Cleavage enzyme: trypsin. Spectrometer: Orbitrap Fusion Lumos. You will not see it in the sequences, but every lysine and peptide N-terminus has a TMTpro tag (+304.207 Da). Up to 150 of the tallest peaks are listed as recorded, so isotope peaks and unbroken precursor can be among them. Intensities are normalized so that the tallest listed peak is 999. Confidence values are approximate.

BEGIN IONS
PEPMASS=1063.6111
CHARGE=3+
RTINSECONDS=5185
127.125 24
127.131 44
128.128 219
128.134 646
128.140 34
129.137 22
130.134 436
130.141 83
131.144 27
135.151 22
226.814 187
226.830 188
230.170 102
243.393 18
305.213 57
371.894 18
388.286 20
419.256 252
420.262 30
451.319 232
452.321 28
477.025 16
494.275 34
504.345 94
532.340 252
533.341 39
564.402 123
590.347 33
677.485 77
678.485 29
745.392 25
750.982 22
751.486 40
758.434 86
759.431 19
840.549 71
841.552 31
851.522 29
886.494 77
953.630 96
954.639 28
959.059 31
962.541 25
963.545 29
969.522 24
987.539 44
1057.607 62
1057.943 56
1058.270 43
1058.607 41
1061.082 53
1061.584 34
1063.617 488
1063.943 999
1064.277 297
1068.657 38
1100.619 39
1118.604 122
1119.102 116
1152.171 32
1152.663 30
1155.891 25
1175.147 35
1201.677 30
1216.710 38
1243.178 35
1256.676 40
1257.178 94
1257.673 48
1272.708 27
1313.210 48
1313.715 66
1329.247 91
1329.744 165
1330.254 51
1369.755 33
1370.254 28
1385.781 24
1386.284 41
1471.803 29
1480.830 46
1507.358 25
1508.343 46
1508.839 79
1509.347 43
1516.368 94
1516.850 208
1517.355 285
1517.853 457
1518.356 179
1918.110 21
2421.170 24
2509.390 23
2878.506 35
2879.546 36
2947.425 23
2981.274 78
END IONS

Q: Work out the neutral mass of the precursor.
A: The calculation (m/z − 1.00728) × 3 returns 3187.811 Da.

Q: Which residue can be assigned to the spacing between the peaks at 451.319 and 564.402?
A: A residue mass of 113.084, that of leucine or isoleucine (L/I), matches the observed gap of 113.083.

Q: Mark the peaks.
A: tag reporter 128.134 | tag reporter 130.134 | b2 532.340 | b1 419.256 | y1 451.319 | tag reporter 128.128 | y19++ isotope 1329.744 | y2 564.402 | b16++ 1118.604 | b16++ isotope 1119.102 | y5 953.630 | a2 504.345 | b18++ isotope 1257.178 | y19++ 1329.247 | b4 758.434 | tag reporter 130.141 | y3 677.485 | b6 886.494 | y4 840.549 | b19++ isotope 1313.715 | p-H2O+++ 1057.607 | tag ion 305.213 | p-H2O+++ isotope 1057.943 | b15++ 1061.082 | y19++ 2nd isotope 1330.254 | b19++ 1313.210 | b18++ 2nd isotope 1257.673 | tag reporter 127.131 | b7 987.539 | p-H2O+++ 2nd isotope 1058.270 | p-H2O+++ 3rd isotope 1058.607 | y20++ isotope 1386.284 | b18++ 1256.676 | y7++ isotope 751.486 | b2 isotope 533.341 | b8 1100.619 | y6 1068.657 | b17++ 1175.147 | b15++ isotope 1061.584 | tag reporter 128.140 | b20++ 1369.755 | y15++ 1152.171 | y4 isotope 841.552 | y11++ 959.059 | y15++ isotope 1152.663 | b1 isotope 420.262 | b9 1201.677 | y3 isotope 678.485 | y5 isotope 954.639 | b20++ isotope 1370.254 | y1 isotope 452.321 | tag reporter 131.144 | b10 1272.708 | y20++ 1385.781 | b7-H2O 969.522 | tag reporter 127.125 | tag reporter 135.151 | y7++ 750.982 | tag reporter 129.137 | b4 isotope 759.431

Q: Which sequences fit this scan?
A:
- NLPEGATLTASQ(deam)AEKDLYLLK [0.90]

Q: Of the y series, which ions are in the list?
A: y1, y2, y3, y4, y5, y6, y7, y11, y15, y19 and y20.

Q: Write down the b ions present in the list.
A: b1, b2, b4, b6, b7, b8, b9, b10, b15, b16, b17, b18, b19 and b20.